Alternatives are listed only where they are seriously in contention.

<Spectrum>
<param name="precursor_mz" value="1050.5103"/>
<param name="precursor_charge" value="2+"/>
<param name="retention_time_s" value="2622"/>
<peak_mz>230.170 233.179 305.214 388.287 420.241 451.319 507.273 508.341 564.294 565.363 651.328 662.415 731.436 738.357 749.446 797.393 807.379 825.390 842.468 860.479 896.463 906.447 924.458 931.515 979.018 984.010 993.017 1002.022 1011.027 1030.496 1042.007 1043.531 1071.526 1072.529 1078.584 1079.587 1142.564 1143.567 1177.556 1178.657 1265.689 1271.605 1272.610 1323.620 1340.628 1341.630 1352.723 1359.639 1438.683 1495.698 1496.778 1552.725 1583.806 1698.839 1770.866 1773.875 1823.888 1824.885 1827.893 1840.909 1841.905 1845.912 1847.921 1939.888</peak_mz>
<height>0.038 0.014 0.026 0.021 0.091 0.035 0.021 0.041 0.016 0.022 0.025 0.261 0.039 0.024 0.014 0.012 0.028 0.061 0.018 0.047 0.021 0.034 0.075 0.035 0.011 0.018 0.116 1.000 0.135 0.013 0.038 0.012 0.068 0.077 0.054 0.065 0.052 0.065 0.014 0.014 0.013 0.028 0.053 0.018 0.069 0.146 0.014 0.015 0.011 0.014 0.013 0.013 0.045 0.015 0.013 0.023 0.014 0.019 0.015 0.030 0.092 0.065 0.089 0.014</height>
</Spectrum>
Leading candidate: (tmtpro)-DSGSSSVFAES(ph)PGGK(tmtpro) (0.99)
Modifications: a TMTpro tag on the N-terminus, phosphorylation on S11 and a TMTpro tag on K15
Formula: C74[13C]14H141N18[15N]4O34P
Calculated mass: 2099.0069 Da
Error: -0.4 ppm
Intensity explained: 39%
From protein: SRC kinase signaling inhibitor 1 (SRCIN1, Q9C0H9)
Measured neutral mass: 2099.006 Da
Residues the ladder does not order: none
Peak identities: 662.415: y4, 420.241: b1, 1072.529: b8 M+1, 924.458: b7, 1340.628: b11-H3PO4, 1071.526: b8, 1143.567: b9 M+1, 1079.587: y8-H3PO4 M+1, 825.390: b6, 1078.584: y8-H3PO4, 1142.564: b9, 860.479: y6-H3PO4, 508.341: y2, 731.436: y5-H3PO4, 451.319: y1, 931.515: y7-H3PO4, 906.447: b7-H2O, 807.379: b6-H2O, 1271.605: b10, 305.214: cleaved tag, 651.328: b4, 738.357: b5, 565.363: y3, 507.273: b2, 896.463: a7, 564.294: b3, 1043.531: a8, 797.393: a6

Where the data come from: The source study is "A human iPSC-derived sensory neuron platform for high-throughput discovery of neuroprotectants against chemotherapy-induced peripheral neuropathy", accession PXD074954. The sample analysed here came from Homo sapiens. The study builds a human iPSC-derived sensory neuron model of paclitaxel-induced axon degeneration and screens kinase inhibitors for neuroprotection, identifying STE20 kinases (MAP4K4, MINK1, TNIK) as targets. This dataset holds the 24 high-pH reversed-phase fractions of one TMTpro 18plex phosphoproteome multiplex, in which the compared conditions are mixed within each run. Conditions of this sample: run type: fraction series; extract: Fe-NTA phosphopeptide enrichment; fraction: 4. Proteins were digested with trypsin. The peptide ions were fragmented by HCD; the mass spectrometer was Orbitrap Ascend.